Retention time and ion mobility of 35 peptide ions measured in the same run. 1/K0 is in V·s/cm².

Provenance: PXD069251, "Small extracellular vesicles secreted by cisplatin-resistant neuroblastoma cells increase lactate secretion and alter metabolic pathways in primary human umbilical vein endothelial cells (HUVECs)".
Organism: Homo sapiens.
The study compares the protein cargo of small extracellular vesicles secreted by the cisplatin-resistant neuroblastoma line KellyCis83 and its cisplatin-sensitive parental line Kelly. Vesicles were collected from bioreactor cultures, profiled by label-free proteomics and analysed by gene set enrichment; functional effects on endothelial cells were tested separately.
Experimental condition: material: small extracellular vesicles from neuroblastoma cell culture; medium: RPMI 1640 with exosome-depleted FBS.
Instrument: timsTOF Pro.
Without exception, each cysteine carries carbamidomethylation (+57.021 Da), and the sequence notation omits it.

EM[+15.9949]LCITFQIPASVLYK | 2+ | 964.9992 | 52.2 min | 1.175
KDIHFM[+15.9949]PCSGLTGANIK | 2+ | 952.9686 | 23.6 min | 1.143
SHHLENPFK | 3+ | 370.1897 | 12.5 min | 0.722
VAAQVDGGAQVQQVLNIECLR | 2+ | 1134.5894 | 42.8 min | 1.226
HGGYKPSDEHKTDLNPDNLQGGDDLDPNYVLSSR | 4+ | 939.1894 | 29.4 min | 0.957
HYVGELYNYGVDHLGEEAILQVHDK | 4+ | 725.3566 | 38.8 min | 0.982
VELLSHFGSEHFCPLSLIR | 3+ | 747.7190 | 46.0 min | 0.954
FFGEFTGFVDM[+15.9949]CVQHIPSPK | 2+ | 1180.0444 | 46.4 min | 1.385
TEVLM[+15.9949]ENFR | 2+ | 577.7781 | 22.9 min | 0.899
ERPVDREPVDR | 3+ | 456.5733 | 9.2 min | 0.750
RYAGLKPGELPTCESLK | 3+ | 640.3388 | 23.0 min | 0.855
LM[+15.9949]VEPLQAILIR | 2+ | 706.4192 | 48.2 min | 1.002
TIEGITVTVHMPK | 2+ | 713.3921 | 30.9 min | 1.059
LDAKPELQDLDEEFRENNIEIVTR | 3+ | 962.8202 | 42.0 min | 1.007
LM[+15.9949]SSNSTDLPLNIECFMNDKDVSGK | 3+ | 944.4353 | 44.7 min | 1.006
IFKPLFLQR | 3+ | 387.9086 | 32.3 min | 0.746
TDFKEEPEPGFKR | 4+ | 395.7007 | 15.2 min | 0.758
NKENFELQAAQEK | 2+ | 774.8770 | 15.1 min | 1.013
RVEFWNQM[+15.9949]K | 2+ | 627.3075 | 18.0 min | 0.922
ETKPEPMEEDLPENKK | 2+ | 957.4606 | 14.2 min | 1.115
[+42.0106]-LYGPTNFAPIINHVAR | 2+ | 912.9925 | 44.7 min | 1.133
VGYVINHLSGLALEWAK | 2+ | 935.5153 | 45.8 min | 1.181
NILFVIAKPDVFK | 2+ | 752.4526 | 44.1 min | 1.065
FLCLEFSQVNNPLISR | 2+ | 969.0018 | 49.6 min | 1.144
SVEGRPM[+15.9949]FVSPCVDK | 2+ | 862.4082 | 20.5 min | 1.083
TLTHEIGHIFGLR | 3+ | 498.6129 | 34.0 min | 0.827
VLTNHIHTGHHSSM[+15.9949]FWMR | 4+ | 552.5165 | 16.6 min | 0.867
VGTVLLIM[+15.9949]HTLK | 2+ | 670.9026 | 29.6 min | 1.011
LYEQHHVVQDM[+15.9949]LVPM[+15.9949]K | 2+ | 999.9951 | 18.1 min | 1.187
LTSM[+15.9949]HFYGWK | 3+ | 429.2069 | 21.4 min | 0.766
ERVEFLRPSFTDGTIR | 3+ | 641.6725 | 30.8 min | 0.866
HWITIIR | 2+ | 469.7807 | 26.4 min | 0.835
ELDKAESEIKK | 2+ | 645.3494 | 10.0 min | 0.966
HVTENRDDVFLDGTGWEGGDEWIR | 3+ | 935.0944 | 40.4 min | 0.983
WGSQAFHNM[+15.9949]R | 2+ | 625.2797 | 12.1 min | 0.942